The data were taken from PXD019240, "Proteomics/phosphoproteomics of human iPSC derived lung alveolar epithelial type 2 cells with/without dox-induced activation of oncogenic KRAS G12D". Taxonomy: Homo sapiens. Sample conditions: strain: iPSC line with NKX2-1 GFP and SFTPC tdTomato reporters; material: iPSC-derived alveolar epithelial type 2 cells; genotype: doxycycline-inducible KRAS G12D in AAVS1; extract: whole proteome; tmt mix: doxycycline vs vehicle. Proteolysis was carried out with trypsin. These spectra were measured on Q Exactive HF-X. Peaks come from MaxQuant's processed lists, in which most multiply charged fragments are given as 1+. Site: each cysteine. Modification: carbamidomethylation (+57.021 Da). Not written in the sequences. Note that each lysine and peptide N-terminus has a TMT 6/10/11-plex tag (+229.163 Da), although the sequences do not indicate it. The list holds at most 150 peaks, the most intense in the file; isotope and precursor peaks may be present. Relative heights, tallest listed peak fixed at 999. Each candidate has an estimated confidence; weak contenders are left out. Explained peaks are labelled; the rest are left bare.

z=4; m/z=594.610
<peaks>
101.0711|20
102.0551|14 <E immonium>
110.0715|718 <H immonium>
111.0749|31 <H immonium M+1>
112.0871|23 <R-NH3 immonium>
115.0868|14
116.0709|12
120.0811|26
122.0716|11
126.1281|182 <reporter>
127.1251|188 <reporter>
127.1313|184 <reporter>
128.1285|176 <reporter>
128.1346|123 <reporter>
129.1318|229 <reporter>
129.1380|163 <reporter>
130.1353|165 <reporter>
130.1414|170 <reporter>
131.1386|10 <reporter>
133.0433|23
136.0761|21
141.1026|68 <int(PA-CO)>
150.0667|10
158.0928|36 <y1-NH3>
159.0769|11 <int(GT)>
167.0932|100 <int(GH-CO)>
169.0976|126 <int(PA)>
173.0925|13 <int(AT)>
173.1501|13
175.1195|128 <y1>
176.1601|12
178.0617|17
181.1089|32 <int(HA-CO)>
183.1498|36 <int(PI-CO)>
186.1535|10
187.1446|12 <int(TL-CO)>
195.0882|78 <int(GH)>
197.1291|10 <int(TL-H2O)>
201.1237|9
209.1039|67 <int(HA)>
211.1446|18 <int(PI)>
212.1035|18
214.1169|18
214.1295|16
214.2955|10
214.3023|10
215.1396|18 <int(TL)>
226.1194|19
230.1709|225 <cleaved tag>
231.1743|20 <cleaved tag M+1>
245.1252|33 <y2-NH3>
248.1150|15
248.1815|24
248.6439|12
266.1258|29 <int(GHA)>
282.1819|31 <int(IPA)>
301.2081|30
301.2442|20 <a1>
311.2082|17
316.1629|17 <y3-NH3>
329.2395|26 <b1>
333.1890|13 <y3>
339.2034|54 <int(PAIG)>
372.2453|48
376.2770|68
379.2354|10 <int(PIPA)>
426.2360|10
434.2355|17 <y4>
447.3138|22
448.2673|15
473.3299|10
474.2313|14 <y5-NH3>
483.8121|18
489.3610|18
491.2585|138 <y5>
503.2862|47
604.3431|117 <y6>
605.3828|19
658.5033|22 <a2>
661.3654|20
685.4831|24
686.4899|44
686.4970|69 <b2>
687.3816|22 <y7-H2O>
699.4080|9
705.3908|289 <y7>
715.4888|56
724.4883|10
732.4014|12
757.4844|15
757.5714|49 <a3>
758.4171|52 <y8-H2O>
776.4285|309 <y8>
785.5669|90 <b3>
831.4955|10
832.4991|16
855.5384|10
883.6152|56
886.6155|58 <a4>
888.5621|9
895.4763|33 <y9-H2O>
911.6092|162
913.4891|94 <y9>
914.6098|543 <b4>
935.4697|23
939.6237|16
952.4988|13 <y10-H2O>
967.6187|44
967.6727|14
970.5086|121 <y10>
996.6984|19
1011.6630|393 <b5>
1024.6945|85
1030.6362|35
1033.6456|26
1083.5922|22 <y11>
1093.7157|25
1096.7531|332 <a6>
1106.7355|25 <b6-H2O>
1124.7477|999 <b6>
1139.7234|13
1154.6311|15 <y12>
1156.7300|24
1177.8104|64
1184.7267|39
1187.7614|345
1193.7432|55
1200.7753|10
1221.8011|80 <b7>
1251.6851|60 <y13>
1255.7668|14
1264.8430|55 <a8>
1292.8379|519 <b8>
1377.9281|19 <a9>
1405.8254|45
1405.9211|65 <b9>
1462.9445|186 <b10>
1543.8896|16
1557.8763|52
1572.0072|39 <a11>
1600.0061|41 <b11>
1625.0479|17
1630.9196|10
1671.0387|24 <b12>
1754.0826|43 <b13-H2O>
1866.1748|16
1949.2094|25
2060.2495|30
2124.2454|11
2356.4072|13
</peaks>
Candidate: VKVEPIPAIGHATLGTASR, probability 99%
PTMs: only the fixed ones
Calculated mass: 2374.4102 Da
Intensity explained: 80%
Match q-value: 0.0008
Protein: Forkhead box protein K2 (FOXK2, Q01167)
Protein's organism: Homo sapiens